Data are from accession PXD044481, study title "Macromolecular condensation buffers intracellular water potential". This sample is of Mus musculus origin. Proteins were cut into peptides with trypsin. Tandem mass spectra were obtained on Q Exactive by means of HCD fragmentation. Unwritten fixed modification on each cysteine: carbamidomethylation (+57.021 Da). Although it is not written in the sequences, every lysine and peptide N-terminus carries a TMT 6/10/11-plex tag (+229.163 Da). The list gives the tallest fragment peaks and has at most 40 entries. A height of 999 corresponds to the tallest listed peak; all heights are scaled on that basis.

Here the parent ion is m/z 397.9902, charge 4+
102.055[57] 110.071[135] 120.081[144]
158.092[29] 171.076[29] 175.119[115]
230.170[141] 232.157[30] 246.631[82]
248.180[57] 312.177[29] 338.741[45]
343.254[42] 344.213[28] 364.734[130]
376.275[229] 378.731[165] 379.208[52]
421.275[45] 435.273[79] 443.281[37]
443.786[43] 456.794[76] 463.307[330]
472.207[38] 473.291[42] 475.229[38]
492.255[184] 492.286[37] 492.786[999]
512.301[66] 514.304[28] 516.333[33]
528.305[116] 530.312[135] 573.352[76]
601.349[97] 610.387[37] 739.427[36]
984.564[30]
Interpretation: RLQELDAASK - 99%
Chemical formula: C63[13C]8H123N17[15N]2O21 | Bonds covered: 6 of 9 | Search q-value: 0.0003 | Source protein: Clathrin light chain B (Cltb, Q6IRU5) | Protein positions: 113-122
Ions assigned: 376.275 -> y1 +K; 463.307 -> y2 +S; 232.157 -> y2 2+; 378.731 -> b4 2+; 435.273 -> b5 2+ +L; 984.564 -> b6 +D; 492.786 -> b6 2+; 528.305 -> b7 2+ +A; 516.333 -> y3-H2O; 610.387 -> b3-NH3; 739.427 -> b4-NH3; 102.055 -> imm. E; 230.170 -> cleaved tag